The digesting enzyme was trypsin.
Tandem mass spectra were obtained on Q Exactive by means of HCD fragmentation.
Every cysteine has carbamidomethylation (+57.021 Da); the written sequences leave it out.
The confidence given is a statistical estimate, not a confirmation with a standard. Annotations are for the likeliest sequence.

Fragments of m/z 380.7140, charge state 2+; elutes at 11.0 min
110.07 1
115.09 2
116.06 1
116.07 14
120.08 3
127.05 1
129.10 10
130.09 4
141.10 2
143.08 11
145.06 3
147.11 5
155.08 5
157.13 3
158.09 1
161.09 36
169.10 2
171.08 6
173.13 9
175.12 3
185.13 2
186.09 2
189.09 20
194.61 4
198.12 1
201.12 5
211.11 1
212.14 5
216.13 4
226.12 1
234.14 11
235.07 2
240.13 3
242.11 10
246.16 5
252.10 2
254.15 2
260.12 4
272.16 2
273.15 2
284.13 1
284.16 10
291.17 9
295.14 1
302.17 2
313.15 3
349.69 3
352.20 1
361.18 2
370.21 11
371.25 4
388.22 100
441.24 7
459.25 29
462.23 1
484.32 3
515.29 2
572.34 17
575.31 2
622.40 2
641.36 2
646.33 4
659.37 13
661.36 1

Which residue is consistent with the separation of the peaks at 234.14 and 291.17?
The match is glycine (G): gap 57.03, residue mass 57.02.

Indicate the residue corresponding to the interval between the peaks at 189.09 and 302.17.
Gap 113.08: leucine or isoleucine (L/I), residue mass 113.08.

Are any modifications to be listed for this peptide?
No, none.

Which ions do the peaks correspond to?
y1 147.11 | y2 234.14 | y3 291.17 | y4 388.22 | y4++ 194.61 | y5 459.25 | y6 572.34 | y7 659.37 | b2 189.09 | b3 302.17 | y1-H2O 129.10 | y1-NH3 130.09 | y2-H2O 216.13 | y3-H2O 273.15 | y4-H2O 370.21 | y5-H2O 441.24 | y7-H2O 641.36 | b2-H2O 171.08 | b3-H2O 284.16 | a2 161.09 | GS-H2O internal 127.05 | AP-CO internal 141.10 | GS internal 145.06 | PG internal 155.08 | LA-CO internal 157.13 | AP internal 169.10 | SL-CO internal 173.13 | LA internal 185.13 | SL internal 201.12 | APG internal 226.12 | PGS internal 242.11 | SLA-H2O internal 254.15 | SLA internal 272.16 | APGS internal 313.15

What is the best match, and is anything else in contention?
TSLAPGSK
Confidence in the match: very strong

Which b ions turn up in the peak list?
b2 and b3.

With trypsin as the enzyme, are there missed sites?
The peptide contains none.

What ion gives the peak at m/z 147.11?
It is y1 at m/z 147.11: the last residue (K), charge 1+.